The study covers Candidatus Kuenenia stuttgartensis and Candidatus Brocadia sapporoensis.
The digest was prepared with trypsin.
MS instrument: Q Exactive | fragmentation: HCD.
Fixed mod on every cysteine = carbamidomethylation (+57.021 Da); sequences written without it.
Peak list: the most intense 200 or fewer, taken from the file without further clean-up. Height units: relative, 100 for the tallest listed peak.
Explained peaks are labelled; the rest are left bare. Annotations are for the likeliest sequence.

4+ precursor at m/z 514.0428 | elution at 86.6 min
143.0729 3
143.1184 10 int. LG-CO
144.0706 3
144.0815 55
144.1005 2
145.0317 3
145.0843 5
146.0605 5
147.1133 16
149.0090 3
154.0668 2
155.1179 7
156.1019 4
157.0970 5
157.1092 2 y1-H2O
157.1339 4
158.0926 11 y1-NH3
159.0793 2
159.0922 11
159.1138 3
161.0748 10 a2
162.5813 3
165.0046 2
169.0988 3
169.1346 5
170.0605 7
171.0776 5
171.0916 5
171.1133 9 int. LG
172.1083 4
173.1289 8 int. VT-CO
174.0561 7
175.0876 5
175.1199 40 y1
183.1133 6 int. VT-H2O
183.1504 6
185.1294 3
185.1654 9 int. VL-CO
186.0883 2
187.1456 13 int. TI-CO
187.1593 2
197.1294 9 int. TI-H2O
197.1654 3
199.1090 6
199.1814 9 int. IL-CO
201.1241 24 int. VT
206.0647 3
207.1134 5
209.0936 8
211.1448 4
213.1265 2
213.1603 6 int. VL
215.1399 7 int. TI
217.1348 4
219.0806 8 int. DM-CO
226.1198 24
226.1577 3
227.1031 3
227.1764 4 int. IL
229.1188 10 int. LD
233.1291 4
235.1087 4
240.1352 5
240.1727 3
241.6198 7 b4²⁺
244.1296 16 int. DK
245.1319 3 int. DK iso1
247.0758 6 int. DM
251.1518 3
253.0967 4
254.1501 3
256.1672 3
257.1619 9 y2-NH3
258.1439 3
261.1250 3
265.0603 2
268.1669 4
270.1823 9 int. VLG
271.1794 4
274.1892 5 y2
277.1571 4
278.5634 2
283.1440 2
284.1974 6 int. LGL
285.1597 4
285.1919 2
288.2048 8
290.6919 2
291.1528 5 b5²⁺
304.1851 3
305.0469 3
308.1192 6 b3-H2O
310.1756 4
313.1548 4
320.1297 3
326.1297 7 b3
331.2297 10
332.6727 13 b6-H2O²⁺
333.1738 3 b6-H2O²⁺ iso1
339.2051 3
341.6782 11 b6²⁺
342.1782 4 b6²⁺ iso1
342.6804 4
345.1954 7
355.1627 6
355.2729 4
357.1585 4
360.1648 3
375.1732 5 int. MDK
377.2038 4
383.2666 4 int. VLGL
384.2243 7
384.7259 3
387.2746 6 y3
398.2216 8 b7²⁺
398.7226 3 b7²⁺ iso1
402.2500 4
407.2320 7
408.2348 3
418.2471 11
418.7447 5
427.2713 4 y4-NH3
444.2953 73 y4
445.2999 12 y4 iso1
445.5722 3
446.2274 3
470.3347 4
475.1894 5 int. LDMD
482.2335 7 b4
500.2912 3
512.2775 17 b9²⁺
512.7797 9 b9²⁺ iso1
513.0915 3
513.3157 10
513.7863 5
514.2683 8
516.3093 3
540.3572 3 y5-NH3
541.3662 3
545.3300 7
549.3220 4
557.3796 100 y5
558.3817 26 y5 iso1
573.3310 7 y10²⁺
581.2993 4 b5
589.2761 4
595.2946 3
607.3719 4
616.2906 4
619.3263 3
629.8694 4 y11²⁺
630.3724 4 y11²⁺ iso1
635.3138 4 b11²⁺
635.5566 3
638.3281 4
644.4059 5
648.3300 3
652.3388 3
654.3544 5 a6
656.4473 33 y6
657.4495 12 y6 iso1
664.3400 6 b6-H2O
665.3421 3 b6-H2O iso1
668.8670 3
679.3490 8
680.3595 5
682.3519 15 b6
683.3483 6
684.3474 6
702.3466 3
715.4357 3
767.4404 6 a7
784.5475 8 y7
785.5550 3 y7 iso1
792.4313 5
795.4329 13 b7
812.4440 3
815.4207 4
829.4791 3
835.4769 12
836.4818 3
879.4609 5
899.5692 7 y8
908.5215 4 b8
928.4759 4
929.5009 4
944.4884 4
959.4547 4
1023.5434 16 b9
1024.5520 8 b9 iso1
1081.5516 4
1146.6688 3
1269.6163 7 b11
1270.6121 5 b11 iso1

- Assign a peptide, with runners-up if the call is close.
  GMHRVTILDMDKVLGLVR, 0.99